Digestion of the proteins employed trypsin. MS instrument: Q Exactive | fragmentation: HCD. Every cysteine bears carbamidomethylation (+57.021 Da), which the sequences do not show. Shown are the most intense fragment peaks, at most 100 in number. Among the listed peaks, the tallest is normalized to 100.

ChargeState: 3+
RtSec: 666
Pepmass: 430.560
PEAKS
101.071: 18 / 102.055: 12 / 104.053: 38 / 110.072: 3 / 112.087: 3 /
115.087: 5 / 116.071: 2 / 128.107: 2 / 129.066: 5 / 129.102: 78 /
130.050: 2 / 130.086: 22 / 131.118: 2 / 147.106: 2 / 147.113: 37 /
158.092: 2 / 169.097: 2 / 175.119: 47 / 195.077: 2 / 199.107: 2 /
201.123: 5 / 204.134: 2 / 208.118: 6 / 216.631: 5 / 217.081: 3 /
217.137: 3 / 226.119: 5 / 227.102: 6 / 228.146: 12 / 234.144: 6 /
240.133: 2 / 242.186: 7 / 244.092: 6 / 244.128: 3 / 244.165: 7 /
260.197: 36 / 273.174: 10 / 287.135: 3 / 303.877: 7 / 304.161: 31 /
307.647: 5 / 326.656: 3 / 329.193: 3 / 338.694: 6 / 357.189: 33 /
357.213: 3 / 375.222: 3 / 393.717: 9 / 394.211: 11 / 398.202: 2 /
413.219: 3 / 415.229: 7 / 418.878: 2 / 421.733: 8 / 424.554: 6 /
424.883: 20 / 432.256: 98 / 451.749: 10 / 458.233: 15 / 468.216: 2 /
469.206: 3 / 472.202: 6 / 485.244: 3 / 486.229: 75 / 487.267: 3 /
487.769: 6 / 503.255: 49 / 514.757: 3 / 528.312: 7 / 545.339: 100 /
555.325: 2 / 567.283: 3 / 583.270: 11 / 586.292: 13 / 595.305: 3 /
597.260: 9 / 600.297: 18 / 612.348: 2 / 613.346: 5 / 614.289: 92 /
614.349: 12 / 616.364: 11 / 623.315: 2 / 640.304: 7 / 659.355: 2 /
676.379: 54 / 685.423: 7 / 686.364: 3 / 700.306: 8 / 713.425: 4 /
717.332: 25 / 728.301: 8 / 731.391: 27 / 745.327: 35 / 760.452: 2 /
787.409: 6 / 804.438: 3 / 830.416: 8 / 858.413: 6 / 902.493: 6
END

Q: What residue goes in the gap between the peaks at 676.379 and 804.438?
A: The gap is 128.059, which matches glutamine (Q), residue mass 128.059.

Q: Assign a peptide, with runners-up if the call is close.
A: RAEEQMLKER
Est. probability: 0.99

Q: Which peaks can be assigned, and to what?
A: imm(Q) 101.07; imm(E) 102.06; imm(M) 104.05; imm(R-NH3) 112.09; y1-NH3 158.09; y1 175.12; y3-NH3 2+ 208.12; y3 2+ 216.63; b2 228.15; internal-LK 242.19; y4 2+ 273.17; y2-NH3 287.14; y2 304.16; b5 2+ 307.65; a3 329.19; y5 2+ 338.69; b3 357.19; y6-H2O 2+ 393.72; y6-NH3 2+ 394.21; y3-NH3 415.23; parent-H2O 3+ 424.55; parent-NH3 3+ 424.88; y3 432.26; a4 458.23; b4-H2O 468.22; b4-NH3 469.21; b8-NH3 2+ 485.24; b4 486.23; y4-NH3 528.31; y4 545.34; y9 2+ 567.28; a5 586.29; b5-NH3 597.26; b5 614.29; y5-NH3 659.36; y5 676.38; a6 717.33; b6-NH3 728.30; b6 745.33; y6-NH3 787.41; y6 804.44; a7 830.42; b7 858.41

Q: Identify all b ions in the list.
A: b2, b3, b4, b5, b6 and b7.

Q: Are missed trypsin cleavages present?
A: 2: after R1 and K8.

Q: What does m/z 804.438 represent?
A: The annotation at m/z 804.438 is y6, which stands for the last 6 residues (QMLKER), charge 1+.